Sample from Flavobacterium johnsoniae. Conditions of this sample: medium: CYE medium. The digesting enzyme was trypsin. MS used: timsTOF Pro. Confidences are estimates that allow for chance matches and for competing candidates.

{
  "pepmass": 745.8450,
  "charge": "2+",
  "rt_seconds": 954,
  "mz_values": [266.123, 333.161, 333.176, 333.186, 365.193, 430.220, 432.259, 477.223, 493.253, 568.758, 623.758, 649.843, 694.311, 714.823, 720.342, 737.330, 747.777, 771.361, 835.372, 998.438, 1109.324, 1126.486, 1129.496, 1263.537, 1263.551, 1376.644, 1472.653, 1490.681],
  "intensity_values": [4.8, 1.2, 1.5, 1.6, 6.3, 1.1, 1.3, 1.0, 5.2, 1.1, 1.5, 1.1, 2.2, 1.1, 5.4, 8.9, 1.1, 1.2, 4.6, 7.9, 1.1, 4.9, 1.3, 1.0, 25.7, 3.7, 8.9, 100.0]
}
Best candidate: NLHQYDC(cam)QVTGR
ID confidence: 99%
PTMs: carbamidomethylation on C7; Calculated mass: 1489.6732 Da; Error: +1.5 ppm; Explained intensity: 86%; Bond coverage: 8 of 11; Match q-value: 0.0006; Neutral mass: 1489.675 Da; Termini: one end was not made by the enzyme; Order not fixed by the main ion series: C7-Q8, T10-R12
Fragment ions: 1490.681 [precursor], 1263.551 [y10], 737.330 [precursor-NH3++], 998.438 [y8], 365.193 [b3], 720.342 [y6], 493.253 [b4], 1126.486 [y9], 835.372 [y7], 1376.644 [y11], 333.186 [y3], 623.758 [y10-NH3++], 432.259 [y4]